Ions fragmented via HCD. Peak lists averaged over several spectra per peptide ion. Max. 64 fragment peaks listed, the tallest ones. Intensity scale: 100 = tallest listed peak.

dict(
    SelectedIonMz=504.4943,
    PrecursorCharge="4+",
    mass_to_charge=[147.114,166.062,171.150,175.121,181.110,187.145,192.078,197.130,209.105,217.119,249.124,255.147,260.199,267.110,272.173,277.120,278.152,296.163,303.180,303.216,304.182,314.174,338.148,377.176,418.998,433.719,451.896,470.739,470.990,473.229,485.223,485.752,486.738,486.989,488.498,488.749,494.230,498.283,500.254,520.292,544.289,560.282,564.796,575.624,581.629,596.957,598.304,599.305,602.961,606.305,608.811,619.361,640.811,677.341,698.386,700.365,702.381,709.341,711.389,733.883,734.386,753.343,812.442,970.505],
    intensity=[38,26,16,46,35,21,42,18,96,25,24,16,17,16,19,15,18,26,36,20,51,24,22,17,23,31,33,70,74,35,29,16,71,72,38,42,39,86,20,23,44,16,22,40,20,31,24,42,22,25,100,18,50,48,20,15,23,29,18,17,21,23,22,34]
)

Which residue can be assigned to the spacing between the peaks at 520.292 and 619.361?
The gap amounts to 99.069; the matching residue is valine (V) at residue mass 99.068.

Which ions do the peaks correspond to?
mz,ion
175.121,y1
181.110,a2
209.105,b2
255.147,y2-17
272.173,y2
338.148,b3
473.229,y11^3
486.738,y15^4
486.989,y15^4 13C
488.498,prec-64^4
488.749,prec-64^4 13C
520.292,y4
598.304,b5
602.961,y14^3
608.811,y10-64^2
619.361,y5
640.811,y10^2
677.341,y11-64^2
709.341,y11^2
734.386,y6

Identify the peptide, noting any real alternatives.
AHEFLHEM(ox)NRDVFTPR
Match confidence: 99%
Other possibilities: none close